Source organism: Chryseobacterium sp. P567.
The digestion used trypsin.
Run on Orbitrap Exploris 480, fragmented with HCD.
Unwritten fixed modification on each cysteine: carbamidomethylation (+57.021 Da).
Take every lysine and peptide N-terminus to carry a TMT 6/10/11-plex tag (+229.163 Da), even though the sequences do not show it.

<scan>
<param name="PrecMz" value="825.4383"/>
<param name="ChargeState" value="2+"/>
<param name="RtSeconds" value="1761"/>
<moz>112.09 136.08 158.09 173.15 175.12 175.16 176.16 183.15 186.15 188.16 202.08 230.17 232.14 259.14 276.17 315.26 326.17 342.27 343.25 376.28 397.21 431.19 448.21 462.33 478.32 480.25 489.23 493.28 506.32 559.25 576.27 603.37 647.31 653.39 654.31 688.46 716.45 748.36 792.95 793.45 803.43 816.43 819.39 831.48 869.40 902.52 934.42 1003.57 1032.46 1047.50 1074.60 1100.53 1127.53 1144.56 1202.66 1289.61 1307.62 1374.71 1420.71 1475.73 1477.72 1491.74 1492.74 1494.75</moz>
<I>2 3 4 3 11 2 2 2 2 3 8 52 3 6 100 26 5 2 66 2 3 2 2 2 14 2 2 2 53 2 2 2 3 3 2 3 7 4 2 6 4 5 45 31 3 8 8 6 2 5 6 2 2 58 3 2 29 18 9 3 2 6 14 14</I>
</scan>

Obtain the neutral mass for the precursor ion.
1648.862 Da. Working: subtract the proton mass 1.00728 from the m/z, then multiply by 2.

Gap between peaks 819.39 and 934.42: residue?
The peaks are 115.03 apart, matching aspartate (D) with residue mass 115.03.

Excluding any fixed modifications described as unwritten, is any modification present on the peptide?
Negative.

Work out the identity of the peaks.
175.12 (y1) | 276.17 (y2) | 448.21 (y4) | 576.27 (y5) | 647.31 (y6) | 748.36 (y7) | 819.39 (y8) | 934.42 (y9) | 1047.50 (y10) | 1144.56 (y11) | 1307.62 (y12) | 654.31 (y12^2) | 343.25 (b1) | 506.32 (b2) | 603.37 (b3) | 716.45 (b4) | 831.48 (b5) | 902.52 (b6) | 1003.57 (b7) | 1074.60 (b8) | 1202.66 (b9) | 1374.71 (b11) | 158.09 (y1-NH3) | 259.14 (y2-NH3) | 431.19 (y4-NH3) | 559.25 (y5-NH3) | 1127.53 (y11-NH3) | 1289.61 (y12-H2O) | 315.26 (a1) | 478.32 (a2) | 688.46 (a4) | 816.43 (precursor-H2O^2) | 326.17 (internal PLD) | 397.21 (internal PLDA) | 489.23 (internal YPLD) | 112.09 (R-NH3 immonium) | 136.08 (Y immonium) | 230.17 (whole tag)

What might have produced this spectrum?
LYPLDATAQGDTR 99%

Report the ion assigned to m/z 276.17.
The m/z 276.17 peak is y2, meaning the last 2 residues (TR), charge 1+.

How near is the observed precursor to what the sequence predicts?
m/z (calc) = 825.4384; error = -0.2 ppm.

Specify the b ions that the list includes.
b1, b2, b3, b4, b5, b6, b7, b8, b9 and b11.

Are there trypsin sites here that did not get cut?
It has none.